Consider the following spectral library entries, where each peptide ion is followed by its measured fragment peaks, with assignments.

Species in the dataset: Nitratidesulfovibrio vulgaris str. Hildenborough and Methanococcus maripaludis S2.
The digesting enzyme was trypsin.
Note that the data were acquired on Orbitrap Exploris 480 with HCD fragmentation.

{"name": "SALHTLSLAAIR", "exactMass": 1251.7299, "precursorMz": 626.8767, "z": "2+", "mass_to_charge": [102.055,110.072,120.081,129.103,131.082,136.076,147.113,157.134,159.077,166.062,173.129,175.120,185.166,201.125,223.156,226.120,229.121,234.125,239.115,244.166,251.151,272.161,288.205,334.189,352.200,359.241,364.199,381.226,409.221,430.279,466.243,482.292,491.298,492.257,510.270,538.835,543.363,547.840,583.360,605.343,608.866,617.870,623.354,630.396,632.343,633.345,692.380,710.385,719.895,743.480,776.441,800.518,805.464,825.975,826.515,844.529,854.517,894.507,963.580,965.549,981.589,1094.681,1205.621,1206.622], "abundance": [1.76,48.14,2.69,7.50,4.53,2.89,1.75,1.76,7.18,2.06,2.88,12.54,2.40,3.29,3.58,1.75,2.26,1.81,8.78,1.93,9.32,2.99,2.12,1.93,3.20,3.15,2.19,16.46,20.07,6.26,2.68,48.44,50.39,5.68,13.67,12.77,7.00,8.25,2.53,5.97,2.30,45.56,4.16,33.13,2.24,2.32,2.06,2.74,3.23,51.37,2.85,2.05,1.97,2.16,7.20,100.00,3.89,2.79,5.50,3.28,31.45,3.14,2.30,2.89], "ion": ["","Imm-H","","","a2","","","","b2","","int LS-CO","y1","","int LS","int LH-CO","","","","int HT","a3","int LH","b3","y2","int LHT-H2O","int LHT","y3","","a4","b4","y4","","y9-H2O++","y9++","b5-H2O","b5","y10-H2O++","y5","y10++","y11++","b6-H2O","","prec-H2O++","b6","y6","","","b7-H2O","b7","","y7","","","b8-H2O","","y8-H2O","y8","","b9","y9-H2O","b10","y9","y10","",""]}
P(correct): 99%

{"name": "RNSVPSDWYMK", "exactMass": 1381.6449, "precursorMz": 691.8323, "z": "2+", "mass_to_charge": [101.392,102.055,104.053,110.072,120.081,129.066,129.103,130.066,130.087,136.076,147.077,147.113,159.092,175.088,175.120,177.103,200.140,205.098,219.114,226.119,240.099,243.145,244.131,258.110,261.157,273.161,278.154,311.173,318.183,339.167,357.177,374.241,403.274,431.267,433.194,441.219,456.751,464.231,487.325,500.292,513.294,615.360,626.333,627.298,648.326,673.335,674.398,683.316,686.397,756.367,808.434,814.933,815.436,895.472,912.494,926.410,942.446,1025.579,1077.518,1105.509,1124.649,1208.555,1236.547,1237.566], "abundance": [3.26,2.92,3.86,4.98,3.47,4.25,14.43,2.19,4.29,9.82,2.22,10.49,5.21,2.03,3.84,2.36,2.79,7.68,2.55,2.65,16.01,2.04,2.94,24.18,21.81,2.81,8.66,10.66,31.34,23.19,20.74,13.75,2.17,5.46,2.77,3.48,12.56,2.93,6.62,2.01,2.44,2.55,2.16,5.57,2.29,2.39,5.15,3.21,7.37,20.92,2.23,2.53,5.21,2.75,100.00,3.73,12.00,17.92,4.97,11.21,11.72,2.92,4.97,2.09], "ion": ["","","Imm-M","","","","y1-H2O","","y1-NH3","Imm-Y","","y1","Imm-W","","","","","","","","","","","","","","y2","","","","","","","","","y3","","","","","","","","y4","","","","prec-NH3++","","b7","","","","","","y7","b8","","a9","b9","","y10-H2O","b10",""]}
P(correct): 99%